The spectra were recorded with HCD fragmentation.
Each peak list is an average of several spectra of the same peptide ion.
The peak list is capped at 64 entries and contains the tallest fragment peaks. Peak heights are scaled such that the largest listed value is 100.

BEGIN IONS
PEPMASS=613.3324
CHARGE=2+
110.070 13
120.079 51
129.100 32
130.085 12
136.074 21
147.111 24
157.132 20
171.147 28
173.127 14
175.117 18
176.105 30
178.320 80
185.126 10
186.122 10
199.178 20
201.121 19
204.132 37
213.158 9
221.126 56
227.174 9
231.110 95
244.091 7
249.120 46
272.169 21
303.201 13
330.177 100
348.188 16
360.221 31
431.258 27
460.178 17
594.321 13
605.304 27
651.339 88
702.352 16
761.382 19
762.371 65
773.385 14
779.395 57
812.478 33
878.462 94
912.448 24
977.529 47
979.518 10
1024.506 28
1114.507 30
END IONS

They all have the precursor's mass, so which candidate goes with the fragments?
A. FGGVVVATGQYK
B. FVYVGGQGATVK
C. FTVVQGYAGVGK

The answer is C, FTVVQGYAGVGK. Compare the matched b and y ions: 1 for A, 2 for B and 12 for C.

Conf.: almost certain, 99%
Fragment annotation: Imm-F = 120.079; y1-H2O+ = 129.100; y1-NH3+ = 130.085; Imm-Y = 136.074; y1+ = 147.111; int TV-CO = 173.127; y2-H2O+ = 186.122; int TV = 201.121; y2+ = 204.132; a2+ = 221.126; b2-H2O+ = 231.110; b2+ = 249.120; y3+ = 303.201; b3-H2O+ = 330.177; b3+ = 348.188; y4+ = 360.221; y5+ = 431.258; y6+ = 594.321; y7+ = 651.339; y8-NH3+ = 762.371; y8+ = 779.395; y9+ = 878.462; y10+ = 977.529